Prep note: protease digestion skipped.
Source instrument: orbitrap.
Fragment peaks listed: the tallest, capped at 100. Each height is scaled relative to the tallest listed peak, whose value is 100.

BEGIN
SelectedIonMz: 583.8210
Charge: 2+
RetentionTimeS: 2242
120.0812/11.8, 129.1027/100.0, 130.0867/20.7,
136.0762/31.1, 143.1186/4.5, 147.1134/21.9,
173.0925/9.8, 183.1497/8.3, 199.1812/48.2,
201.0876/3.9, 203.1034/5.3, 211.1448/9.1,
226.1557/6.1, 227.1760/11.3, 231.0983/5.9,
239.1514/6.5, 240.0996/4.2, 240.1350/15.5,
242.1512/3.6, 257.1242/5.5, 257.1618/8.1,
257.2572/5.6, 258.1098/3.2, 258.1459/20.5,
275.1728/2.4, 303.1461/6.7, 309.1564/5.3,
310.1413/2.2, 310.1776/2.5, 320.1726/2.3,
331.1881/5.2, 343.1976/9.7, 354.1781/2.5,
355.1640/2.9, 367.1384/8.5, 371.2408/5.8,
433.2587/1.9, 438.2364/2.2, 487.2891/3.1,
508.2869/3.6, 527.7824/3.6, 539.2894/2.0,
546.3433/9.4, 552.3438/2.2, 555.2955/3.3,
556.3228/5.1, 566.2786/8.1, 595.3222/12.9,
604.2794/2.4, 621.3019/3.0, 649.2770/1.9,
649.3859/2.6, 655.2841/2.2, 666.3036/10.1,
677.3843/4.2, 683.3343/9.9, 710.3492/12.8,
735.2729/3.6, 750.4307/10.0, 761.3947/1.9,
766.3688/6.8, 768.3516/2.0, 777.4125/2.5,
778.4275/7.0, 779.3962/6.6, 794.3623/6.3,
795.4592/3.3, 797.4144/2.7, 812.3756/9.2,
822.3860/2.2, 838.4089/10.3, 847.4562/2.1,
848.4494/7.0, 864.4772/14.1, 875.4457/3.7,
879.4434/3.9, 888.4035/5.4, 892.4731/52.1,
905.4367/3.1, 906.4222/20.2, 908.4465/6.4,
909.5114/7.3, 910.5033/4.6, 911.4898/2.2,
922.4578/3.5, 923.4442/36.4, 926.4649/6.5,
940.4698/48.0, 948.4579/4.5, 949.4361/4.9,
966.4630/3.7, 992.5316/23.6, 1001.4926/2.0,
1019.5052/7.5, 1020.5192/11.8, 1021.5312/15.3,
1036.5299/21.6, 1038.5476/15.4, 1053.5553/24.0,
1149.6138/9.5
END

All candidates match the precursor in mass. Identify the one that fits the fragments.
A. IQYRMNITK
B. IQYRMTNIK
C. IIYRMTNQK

Choice C, IIYRMTNQK. The b and y ion matches total 4 for A, 4 for B and 12 for C.

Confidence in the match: 99%
Marked peaks: 129.10: y_1-H2O, 130.09: y_1-NH3, 136.08: immonium Y, 147.11: y_1, 199.18: a_2, 227.18: b_2, 257.16: y_2-H2O, 258.15: y_2-NH3, 275.17: y_2, 433.26: internal-IYR, 546.34: b_4, 604.28: y_5-NH3, 621.30: y_5, 649.39: a_5, 677.38: b_5, 750.43: a_6, 761.39: b_6-NH3, 777.41: y_6, 778.43: b_6, 864.48: a_7, 875.45: b_7-NH3, 892.47: b_7, 922.46: y_7-H2O, 923.44: y_7-NH3, 940.47: y_7, 992.53: a_8, 1020.52: b_8, 1036.53: y_8-NH3, 1053.56: y_8
Another precursor seems to contribute: AEQQDSGRLY, 2+, precursor 583.78. Ions: 201.09: b_2, 508.29: y_4, 595.32: y_5, 710.35: y_6, 838.41: y_7, 966.46: y_8